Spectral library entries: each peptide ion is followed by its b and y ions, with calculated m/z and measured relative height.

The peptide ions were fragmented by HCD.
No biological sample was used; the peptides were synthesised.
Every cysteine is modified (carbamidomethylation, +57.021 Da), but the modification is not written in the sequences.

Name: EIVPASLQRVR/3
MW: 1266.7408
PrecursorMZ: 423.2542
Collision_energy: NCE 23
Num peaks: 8
175.119 1 y1
243.134 6 b2
342.202 1 b3
379.735 1 y6++
415.254 5 y7++
463.780 100 y8++
513.314 22 y9++
569.856 1 y10++

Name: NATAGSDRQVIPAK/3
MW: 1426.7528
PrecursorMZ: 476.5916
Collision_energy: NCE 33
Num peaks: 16
147.113 32 y1
186.087 22 b2
218.150 12 y2
287.135 3 b3
315.203 100 y3
406.261 5 y7++
428.287 6 y4
463.775 2 y8++
507.291 4 y9++
535.801 35 y10++
571.320 40 y11++
621.844 37 y12++
655.414 1 y6
657.362 5 y13++
811.515 1 y7
1070.595 2 y10

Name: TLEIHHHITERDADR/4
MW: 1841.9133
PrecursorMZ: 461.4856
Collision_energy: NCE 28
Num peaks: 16
175.119 11 y1
215.139 15 b2
361.183 44 y3
371.520 4 y9+++
417.206 8 y10+++
431.704 8 y7++
462.892 28 y11+++
476.210 12 y4
488.246 12 y8++
500.587 16 y12+++
543.601 100 y13+++
556.776 12 y9++
556.941 7 b14+++
581.296 31 y14+++
625.305 22 y10++
693.835 6 y11++

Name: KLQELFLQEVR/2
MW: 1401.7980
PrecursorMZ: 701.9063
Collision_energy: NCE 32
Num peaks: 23
175.119 16 y1
242.186 16 b2
274.187 39 y2
370.245 12 b3
396.224 1 y6++
403.230 11 y3
499.287 7 b4
500.795 1 b8++
531.289 25 y4
581.317 2 y9++
612.372 10 b5
637.859 2 y10++
644.373 40 y5
759.440 7 b6
791.441 75 y6
872.524 5 b7
904.525 62 y7
1000.583 2 b8
1033.568 69 y8
1129.625 7 b9
1161.626 100 y9
1228.694 1 b10
1274.710 60 y10

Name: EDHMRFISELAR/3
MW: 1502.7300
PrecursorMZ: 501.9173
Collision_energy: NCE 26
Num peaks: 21
175.119 10 y1
245.077 2 b2
246.156 7 y2
288.161 5 y5++
335.142 5 b5++
344.703 1 y6++
359.240 19 y3
382.136 10 b3
408.677 16 b6++
465.219 11 b7++
488.283 19 y4
508.735 2 b8++
561.808 80 y9++
573.256 5 b9++
575.315 100 y5
629.798 4 b10++
630.338 42 y10++
687.851 13 y11++
688.399 13 y6
816.346 5 b6
835.467 8 y7

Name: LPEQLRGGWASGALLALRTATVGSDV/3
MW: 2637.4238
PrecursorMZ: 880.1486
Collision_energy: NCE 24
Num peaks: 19
233.113 13 y2
377.167 34 y4
476.235 21 y5
577.283 14 y6
662.344 26 b13++
718.886 32 b14++
775.428 25 b15++
810.946 11 b16++
894.486 8 y18++
945.539 19 b18++
996.063 11 b19++
1018.553 11 y10
1031.581 56 b20++
1082.105 63 b21++
1089.590 12 y11
1131.640 100 b22++
1160.150 31 b23++
1203.666 17 b24++
1261.180 14 b25++

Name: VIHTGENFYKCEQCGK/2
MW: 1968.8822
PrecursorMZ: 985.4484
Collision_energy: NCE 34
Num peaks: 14
204.134 18 y2
350.219 100 b3
364.165 58 y3
451.266 11 b4
492.223 11 y4
621.266 16 y5
637.330 12 b6
751.373 10 b7
781.297 44 y6
879.372 10 y14++
898.442 17 b8
909.392 14 y7
1061.505 14 b9
1072.455 13 y8

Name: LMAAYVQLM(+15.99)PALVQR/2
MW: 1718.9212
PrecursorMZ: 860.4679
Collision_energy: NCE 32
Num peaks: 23
175.119 13 y1
245.132 32 b2
303.178 13 y2
316.169 40 b3
387.206 21 b4
402.246 20 y3
515.330 6 y4
550.269 12 b5
585.837 2 y10++
586.367 2 y5
649.338 8 b6
667.368 2 y11++
683.420 100 y6
777.396 5 b7
830.455 40 y7
890.480 4 b8
943.539 33 y8
1037.516 2 b9
1071.598 48 y9
1170.666 34 y10
1333.730 20 y11
1404.767 5 y12
1475.804 6 y13

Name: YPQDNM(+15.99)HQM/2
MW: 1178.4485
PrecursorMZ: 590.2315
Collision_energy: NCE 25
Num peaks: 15
261.123 9 b2
278.117 9 y2
389.182 4 b3
415.176 4 y3
451.677 6 b7++
460.173 15 y7++
504.209 6 b4
508.700 100 y8++
515.706 37 b8++
562.211 3 y4
676.254 6 y5
791.281 11 y6
902.346 21 b7
919.340 13 y7
1016.392 6 y8

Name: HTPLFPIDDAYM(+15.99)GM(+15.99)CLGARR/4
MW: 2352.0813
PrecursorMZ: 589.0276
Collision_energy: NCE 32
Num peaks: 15
175.119 15 y1
239.114 43 b2
347.190 10 b6++
440.218 4 y7++
449.251 45 b4
468.729 12 y8++
542.246 5 y9++
586.597 13 y15+++
596.319 100 b5
623.778 10 y10++
659.297 19 y11++
716.810 16 y12++
774.324 58 y13++
830.866 10 y14++
879.392 21 y15++

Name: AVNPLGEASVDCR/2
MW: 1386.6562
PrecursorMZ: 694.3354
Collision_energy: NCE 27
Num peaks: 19
171.113 22 b2
285.156 27 b3
335.150 20 y2
382.208 10 b4
450.177 6 y3
495.293 4 b5
503.735 4 y9++
549.245 5 y4
552.261 100 y10++
609.283 56 y11++
636.277 19 y5
681.357 4 b7
707.314 25 y6
752.394 1 b8
836.357 17 y7
893.378 81 y8
1006.462 13 y9
1103.515 83 y10
1217.558 12 y11